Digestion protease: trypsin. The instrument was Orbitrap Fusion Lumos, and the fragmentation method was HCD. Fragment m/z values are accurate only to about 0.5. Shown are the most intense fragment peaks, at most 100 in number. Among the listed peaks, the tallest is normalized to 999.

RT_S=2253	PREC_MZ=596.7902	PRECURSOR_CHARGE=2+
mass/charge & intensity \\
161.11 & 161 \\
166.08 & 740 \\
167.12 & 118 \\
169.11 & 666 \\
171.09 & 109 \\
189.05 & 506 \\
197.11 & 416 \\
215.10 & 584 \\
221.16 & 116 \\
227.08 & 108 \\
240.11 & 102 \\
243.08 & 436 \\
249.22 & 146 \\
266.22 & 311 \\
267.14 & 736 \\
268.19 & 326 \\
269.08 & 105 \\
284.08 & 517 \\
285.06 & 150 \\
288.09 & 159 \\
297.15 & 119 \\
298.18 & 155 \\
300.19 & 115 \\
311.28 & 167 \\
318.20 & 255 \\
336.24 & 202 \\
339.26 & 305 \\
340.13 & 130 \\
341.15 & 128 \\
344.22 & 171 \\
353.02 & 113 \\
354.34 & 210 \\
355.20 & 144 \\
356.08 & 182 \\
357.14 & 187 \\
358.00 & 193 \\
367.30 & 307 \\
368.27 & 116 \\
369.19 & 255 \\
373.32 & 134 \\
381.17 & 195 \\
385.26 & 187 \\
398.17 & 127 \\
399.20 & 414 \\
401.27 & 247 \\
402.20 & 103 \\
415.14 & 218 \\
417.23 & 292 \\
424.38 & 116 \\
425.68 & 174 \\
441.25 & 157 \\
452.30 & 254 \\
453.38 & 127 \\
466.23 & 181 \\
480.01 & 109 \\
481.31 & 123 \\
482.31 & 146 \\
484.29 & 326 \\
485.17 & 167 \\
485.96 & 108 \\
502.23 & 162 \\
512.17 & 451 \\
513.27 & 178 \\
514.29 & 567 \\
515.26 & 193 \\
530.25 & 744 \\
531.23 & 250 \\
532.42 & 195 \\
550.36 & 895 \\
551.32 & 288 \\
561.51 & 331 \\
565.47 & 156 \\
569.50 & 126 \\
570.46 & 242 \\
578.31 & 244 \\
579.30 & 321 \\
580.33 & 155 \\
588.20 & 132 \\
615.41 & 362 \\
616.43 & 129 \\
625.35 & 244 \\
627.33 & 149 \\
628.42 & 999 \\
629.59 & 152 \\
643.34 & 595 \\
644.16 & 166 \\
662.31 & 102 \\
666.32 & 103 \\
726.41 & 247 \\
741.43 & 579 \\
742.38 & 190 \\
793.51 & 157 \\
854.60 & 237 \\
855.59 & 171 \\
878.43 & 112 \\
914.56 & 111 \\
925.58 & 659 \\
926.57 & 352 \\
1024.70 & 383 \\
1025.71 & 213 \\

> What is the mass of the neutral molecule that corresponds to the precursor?
The value is 1191.566 Da, the product of (m/z − 1.00728) and 2.

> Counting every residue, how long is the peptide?
11 residues.

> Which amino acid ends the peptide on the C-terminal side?
Phenylalanine, i.e. F.

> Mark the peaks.
- 166.08: y1
- 267.14: y2
- 354.34: y3
- 550.36: y5
- 243.08: b2
- 300.19: b3
- 415.14: b4
- 530.25: b5
- 643.34: b6
- 336.24: y3-H2O
- 625.35: b6-H2O
- 215.10: a2
- 531.23: b5 iso1
- 551.32: y5 iso1
- 644.16: b6 iso1

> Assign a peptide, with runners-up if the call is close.
- LEGDDIPVSTF [99%]